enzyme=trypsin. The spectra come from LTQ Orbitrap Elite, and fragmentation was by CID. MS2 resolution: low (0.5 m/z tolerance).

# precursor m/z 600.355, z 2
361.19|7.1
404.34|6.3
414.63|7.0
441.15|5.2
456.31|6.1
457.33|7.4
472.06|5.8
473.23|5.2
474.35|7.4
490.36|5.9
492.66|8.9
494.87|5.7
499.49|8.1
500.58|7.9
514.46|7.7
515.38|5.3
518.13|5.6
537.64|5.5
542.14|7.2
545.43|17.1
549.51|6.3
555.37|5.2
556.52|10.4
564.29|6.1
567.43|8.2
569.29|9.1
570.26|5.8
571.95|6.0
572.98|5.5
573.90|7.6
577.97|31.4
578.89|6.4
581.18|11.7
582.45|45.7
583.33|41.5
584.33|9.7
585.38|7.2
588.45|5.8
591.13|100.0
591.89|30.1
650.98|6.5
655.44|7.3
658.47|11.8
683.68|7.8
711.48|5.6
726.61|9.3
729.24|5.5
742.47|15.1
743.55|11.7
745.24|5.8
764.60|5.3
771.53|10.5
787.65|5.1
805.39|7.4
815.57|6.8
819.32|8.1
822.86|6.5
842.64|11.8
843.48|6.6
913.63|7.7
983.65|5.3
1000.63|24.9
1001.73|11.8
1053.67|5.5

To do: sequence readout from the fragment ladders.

At charge 2+, a precursor m/z of 600.355 gives a neutral mass of 1198.695 Da.

y ions: C-terminus first, starting mass water plus a proton (19.018):
y(n) 361.19: +342.17 = a gap that could be R + W
y(n) 474.35: +113.16 = L/I
y(n) 545.43: +71.08 = A
y(n) 658.47: +113.04 = L/I
y(n) 771.53: +113.06 = L/I
y(n) 842.64: +71.11 = A
y(n) 913.63: +70.99 = A
y(n) 1000.63: +87.00 = S
From the last y ion up to MH+: 199.07 = a gap that could be A + K/Q

Series: b; read from: N-terminus; start: a proton (1.007):
b(n) 655.44: +654.43 = unidentified residues
b(n) 726.61: +71.17 = A
b(n) 1053.67: +327.06 = unidentified residues
The whole peptide (MH+ - H2O) lies 128.02 above the last b ion, matching K/Q

b 1053.67 plus y 361.19 differs from the neutral mass plus two protons by 214.15 = a gap that could be D + V, or L/I + T

These singly charged ions give only part of the sequence: [199.07 Da]SAALLAL[214.15 Da](K/Q). Any L could be I.

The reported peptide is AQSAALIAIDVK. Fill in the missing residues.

- AQ: calculated 199.096, observed 199.07
- DV: calculated 214.095, observed 214.15
The peptide's calculated mass is 1198.692 Da.

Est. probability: 99%
Peaks accounted for: y3 = 361.19; y4 = 474.35; y5 = 545.43; y6 = 658.47; y7 = 771.53; y8 = 842.64; y9 = 913.63; y10 = 1000.63; b7 = 655.44; b8 = 726.61; b11 = 1053.67; y4-H2O = 456.31; y10-NH3 = 983.65; p-H2O²⁺ = 591.13; y8 isotope = 843.48; y10 isotope = 1001.73